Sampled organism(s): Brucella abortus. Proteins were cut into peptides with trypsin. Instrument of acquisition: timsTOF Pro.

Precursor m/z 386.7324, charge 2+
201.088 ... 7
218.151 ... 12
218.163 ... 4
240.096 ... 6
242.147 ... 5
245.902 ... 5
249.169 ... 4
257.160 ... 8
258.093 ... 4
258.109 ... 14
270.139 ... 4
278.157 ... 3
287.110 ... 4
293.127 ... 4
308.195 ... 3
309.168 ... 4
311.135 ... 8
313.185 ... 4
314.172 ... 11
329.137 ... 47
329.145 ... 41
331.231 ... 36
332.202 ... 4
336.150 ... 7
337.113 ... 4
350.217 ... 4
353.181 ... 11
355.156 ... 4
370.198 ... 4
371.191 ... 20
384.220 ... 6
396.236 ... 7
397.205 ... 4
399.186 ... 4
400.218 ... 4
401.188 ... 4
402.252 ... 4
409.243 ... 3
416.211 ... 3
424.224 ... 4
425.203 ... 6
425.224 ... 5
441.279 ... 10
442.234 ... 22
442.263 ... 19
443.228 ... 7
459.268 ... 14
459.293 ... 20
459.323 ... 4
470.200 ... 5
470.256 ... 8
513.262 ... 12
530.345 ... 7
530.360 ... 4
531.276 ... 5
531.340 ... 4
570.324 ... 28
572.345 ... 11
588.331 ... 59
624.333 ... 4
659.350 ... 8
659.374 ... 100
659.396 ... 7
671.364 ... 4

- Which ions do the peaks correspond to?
  659.374	y6
588.331	y5
329.145	int(AEQ)
331.231	y3
570.324	y5-H2O
442.234	b4
371.191	int(EQL)
459.293	y4
442.263	y4-NH3
258.109	int(EQ)
218.151	y2
353.181	int(EQL-H2O)
314.172	b3
441.279	y4-H2O
311.135	int(AEQ-H2O)
201.088	int(AE)
240.096	int(EQ-H2O)
425.203	b4-NH3
424.224	b4-H2O
313.185	int(QLA)

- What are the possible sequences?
  LAEQLAK
Confidence in the match: probable, 95%
Alternative assignments: none

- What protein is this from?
  Cysteine synthase (BruAb1_1058, Q57D78), residues 132 to 138.

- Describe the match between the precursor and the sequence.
  Since the calculated m/z is 386.7318, the error works out to +1.5 ppm.

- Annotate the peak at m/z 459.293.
  The peak at m/z 459.293 comes from y4, that is, the last 4 residues (QLAK), charge 1+.

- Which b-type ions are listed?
  b3 and b4.